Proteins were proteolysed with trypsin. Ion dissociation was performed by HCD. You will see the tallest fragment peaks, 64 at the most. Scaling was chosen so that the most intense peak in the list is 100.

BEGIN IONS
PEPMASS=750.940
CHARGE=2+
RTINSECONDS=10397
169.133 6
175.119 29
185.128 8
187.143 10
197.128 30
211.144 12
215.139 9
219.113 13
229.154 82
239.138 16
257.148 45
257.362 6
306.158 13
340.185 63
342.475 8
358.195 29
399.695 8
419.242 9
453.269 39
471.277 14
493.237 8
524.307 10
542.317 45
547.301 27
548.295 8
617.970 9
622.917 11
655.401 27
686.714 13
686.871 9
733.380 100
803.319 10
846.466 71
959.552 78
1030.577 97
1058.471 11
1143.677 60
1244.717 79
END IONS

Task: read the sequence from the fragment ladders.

Since the precursor at m/z 750.940 has charge 2+, its neutral mass is 1499.865 Da.

y ions, from the C-terminus, starting at water plus a proton (19.018):
y1 175.119: +156.101 = R
y2 306.158: +131.039 = M
y3 419.242: +113.084 = L/I
y4 547.301: +128.059 = Q
y5 733.380: +186.079 = W
y6 846.466: +113.086 = L/I
y7 959.552: +113.086 = L/I
y8 1030.577: +71.025 = A
y9 1143.677: +113.100 = L/I
y10 1244.717: +101.040 = T
Going from the last y ion to the whole peptide (MH+): 256.16 = possibly K + Q

b ladder, read from the N-terminal end, beginning with a proton (1.007):
b2 257.148: +256.141 = possibly K + Q
b3 358.195: +101.047 = T
b4 471.277: +113.082 = L/I
b5 542.317: +71.040 = A
b6 655.401: +113.084 = L/I

Partial sequence: (256.141 Da)TLALLWQLMR. Read L as L or I.

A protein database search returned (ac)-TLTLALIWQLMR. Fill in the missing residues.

Gap 256.141 -> (ac)-TL (256.142)
The peptide's calculated mass is 1499.853 Da.

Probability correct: 0.90
Fragment assignments: y1 +R = 175.119, y2 +M = 306.158, y3 +L = 419.242, y4 +Q = 547.301, y5 +W = 733.380, y6 +I = 846.466, y7 +L = 959.552, y8 +A = 1030.577, y9 +L = 1143.677, y10 +T = 1244.717, b2 +(ac)-TL = 257.148, b3 +T = 358.195, b4 +L = 471.277, b5 +A = 542.317, b6 +L = 655.401, b2-18 = 239.138, b3-18 = 340.185, b4-18 = 453.269, b5-18 = 524.307, a2 = 229.154, internal LA = 185.128, internal LT-28 = 187.143, internal LT-18 = 197.128, internal LT = 215.139